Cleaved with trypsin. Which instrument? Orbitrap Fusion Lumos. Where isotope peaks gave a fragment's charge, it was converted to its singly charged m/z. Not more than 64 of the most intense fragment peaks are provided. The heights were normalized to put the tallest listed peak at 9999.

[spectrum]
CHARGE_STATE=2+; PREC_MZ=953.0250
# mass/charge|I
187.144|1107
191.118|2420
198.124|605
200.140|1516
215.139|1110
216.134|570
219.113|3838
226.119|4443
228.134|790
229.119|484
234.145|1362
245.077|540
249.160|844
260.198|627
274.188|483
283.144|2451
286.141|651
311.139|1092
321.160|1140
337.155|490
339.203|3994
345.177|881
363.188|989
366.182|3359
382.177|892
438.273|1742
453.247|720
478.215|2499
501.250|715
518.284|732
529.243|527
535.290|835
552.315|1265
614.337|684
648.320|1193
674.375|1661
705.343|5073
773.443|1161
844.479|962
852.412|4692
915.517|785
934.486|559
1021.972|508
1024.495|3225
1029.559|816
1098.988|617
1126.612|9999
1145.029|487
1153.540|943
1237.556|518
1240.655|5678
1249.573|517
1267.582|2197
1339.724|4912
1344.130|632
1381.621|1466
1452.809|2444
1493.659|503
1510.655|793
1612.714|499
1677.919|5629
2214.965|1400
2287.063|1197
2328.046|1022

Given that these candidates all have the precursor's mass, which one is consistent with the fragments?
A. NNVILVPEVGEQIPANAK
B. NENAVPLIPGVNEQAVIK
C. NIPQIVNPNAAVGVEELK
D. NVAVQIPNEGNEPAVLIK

(C)

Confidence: confident, 99%
Marked peaks:
  260.20 y2
  518.28 y4
  674.38 y6
  773.44 y7
  844.48 y8
  915.52 y9
  1029.56 y10
  1126.61 y11
  1240.66 y12
  1339.72 y13
  1452.81 y14
  1677.92 y16
  228.13 b2
  453.25 b4
  200.14 a2
  286.14 int(GVE)
  339.20 int(IPQ)
  438.27 int(PQIV)
  552.32 int(PQIVN)